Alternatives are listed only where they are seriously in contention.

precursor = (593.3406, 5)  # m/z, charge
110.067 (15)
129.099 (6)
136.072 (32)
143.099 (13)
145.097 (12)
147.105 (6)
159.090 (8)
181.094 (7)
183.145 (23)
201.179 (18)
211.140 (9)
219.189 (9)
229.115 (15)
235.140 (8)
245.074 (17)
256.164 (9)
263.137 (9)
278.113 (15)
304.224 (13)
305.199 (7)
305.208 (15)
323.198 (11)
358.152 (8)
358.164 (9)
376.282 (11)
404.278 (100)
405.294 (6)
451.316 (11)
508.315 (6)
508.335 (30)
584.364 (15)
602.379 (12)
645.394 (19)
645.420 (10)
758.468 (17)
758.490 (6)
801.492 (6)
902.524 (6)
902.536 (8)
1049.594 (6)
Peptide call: (itraq8)-VPTVGVVYNPIIDELFTGVHGK(itraq8) (probable, 90%)
Modified residues: an iTRAQ 8-plex tag on the N-terminus and an iTRAQ 8-plex tag on K22
Elemental formula: C124[13C]14H220N32[15N]2O37
Error: -4.1 ppm
Share of listed intensity explained: 55%
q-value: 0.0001
Measured neutral mass: 2961.667 Da
Ion assignments: 451.32: y1+ | 508.34: y2+ | 645.39: y3+ | 323.20: y3++ | 801.49: y5+ | 902.54: y6+ | 1049.59: y7+ | 404.28: b1+ | 602.38: b3+ | 758.47: b5+ | 584.36: b3-H2O+ | 376.28: a1+ | 229.12: internal ID | 245.07: internal DE | 256.16: internal VGV | 263.14: internal VY | 278.11: internal YN

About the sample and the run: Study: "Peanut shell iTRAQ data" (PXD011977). Material from Arachis hypogaea was analysed. Experimental condition: run type: fraction series; material: shell; extract: high-pH reversed-phase peptide fraction; itraq channels: mixed treatment conditions. Digestion of the proteins employed trypsin. Source instrument: TripleTOF 5600.